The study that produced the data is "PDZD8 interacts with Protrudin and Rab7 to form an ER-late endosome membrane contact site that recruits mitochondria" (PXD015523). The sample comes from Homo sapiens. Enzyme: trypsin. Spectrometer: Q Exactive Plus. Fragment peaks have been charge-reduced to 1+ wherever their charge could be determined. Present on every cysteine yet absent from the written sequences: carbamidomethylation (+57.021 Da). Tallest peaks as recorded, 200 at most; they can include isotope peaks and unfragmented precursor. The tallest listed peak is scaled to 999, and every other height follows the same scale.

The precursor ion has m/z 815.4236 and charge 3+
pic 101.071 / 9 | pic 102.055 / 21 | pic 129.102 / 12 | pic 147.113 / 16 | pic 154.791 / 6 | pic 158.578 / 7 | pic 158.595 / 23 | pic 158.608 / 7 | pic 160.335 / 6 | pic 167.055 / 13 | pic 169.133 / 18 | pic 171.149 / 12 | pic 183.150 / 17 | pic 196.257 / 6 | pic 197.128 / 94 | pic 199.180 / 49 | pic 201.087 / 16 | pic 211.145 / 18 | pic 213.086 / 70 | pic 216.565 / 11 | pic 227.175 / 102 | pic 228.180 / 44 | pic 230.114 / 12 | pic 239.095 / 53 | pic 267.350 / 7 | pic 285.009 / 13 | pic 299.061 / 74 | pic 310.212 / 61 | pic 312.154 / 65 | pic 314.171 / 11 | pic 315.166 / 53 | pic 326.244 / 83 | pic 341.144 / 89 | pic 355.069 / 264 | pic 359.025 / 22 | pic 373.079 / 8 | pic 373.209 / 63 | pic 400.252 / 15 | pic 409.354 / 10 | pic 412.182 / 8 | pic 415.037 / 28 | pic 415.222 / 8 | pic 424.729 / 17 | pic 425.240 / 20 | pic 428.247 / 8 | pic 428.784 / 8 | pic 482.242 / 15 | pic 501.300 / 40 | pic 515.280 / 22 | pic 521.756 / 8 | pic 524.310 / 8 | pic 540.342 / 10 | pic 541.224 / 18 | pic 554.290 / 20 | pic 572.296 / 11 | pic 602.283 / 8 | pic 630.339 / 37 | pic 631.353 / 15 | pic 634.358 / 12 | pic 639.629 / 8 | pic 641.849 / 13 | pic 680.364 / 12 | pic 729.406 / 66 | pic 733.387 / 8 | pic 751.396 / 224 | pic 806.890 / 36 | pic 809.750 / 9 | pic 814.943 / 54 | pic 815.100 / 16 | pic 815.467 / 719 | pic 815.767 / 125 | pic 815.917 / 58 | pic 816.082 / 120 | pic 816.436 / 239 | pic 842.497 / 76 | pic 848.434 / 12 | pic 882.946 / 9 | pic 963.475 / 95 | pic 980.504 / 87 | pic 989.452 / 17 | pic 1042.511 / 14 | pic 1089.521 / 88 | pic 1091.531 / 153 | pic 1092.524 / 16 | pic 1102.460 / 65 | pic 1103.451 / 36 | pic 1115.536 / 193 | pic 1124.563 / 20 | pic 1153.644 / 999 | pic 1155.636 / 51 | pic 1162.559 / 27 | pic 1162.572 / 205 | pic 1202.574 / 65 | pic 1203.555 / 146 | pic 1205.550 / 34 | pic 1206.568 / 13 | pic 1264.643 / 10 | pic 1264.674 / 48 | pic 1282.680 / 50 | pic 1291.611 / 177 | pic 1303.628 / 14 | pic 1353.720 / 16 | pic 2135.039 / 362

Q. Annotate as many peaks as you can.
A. y(1) (147.113) | y(3) (373.209) | y(4) (501.300) | y(5) (630.339) | y(6) (729.406) | y(7) (842.497) | y(10) (1153.644) | y(11) (1282.680) | y(11)^2 (641.849) | y(12) (1353.720) | y(16)^2 (882.946) | y(20) (2135.039) | y(21)^2 (1124.563) | b(2) (197.128) | b(3) (310.212) | b(7) (680.364) | b(8) (751.396) | b(10) (963.475) | b(11) (1091.531) | b(12) (1162.572) | b(13) (1291.611) | y(1)-H2O (129.102) | y(11)-H2O (1264.674) | b(8)-H2O (733.387) | a(2) (169.133) | precursor-NH3^3 (809.750) | int(PL-CO) (183.150) | int(AE) (201.087) | int(PL) (211.145) | int(PN[Deamidated]) (213.086) | int(PDV) (312.154) | int(PN[Deamidated]Q) (341.144) | int(APN[Deamidated]Q) (412.182) | int(PDVL) (425.240) | int(PDVLV) (524.310) | int(PN[Deamidated]QAE) (541.224) | Imm-Q (101.071) | Imm-E (102.055)

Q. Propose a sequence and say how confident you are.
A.
  VPLPSADAPN[Deamidated]QAEPDVLVEKPEK | good, 90%
  VPLPSADAPNQ[Deamidated]AEPDVLVEKPEK | speculative, 5%

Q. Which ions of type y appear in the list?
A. y1, y3, y4, y5, y6, y7, y10, y11, y12, y16, y20 and y21.

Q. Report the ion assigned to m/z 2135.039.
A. m/z 2135.039 is due to y(20), that is, the last 20 residues (PSADAPNQAEPDVLVEKPEK), charge 1+.